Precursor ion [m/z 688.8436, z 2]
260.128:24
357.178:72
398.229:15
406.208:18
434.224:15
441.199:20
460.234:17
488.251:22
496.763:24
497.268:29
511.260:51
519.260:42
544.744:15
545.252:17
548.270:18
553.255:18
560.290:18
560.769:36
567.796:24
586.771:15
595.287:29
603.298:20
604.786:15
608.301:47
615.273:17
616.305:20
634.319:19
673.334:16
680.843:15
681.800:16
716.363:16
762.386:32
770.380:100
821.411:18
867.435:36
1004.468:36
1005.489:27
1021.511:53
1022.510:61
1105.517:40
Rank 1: ATVTSNSSFTSFK (90%)
Mods: none; Calculated monoisotopic mass: 1375.6620 Da; Cleavages seen: 4 of 12; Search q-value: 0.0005; Observed mass: 1375.673 Da; Order taken from the database: A1-V3, N6-S7, S8-K13
Fragment assignments: b5 460.234, y10-NH3++ 544.744, y10++ 553.255, y6 716.363, y9 1004.468, y10 1105.517

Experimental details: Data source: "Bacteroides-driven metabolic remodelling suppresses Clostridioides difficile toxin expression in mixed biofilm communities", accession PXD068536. Species: Phocaeicola dorei CL02T00C15. Experimental condition: strain: CL02T00C15; medium: SAB+ broth. Digestion enzyme: trypsin. Instrument | timsTOF Pro.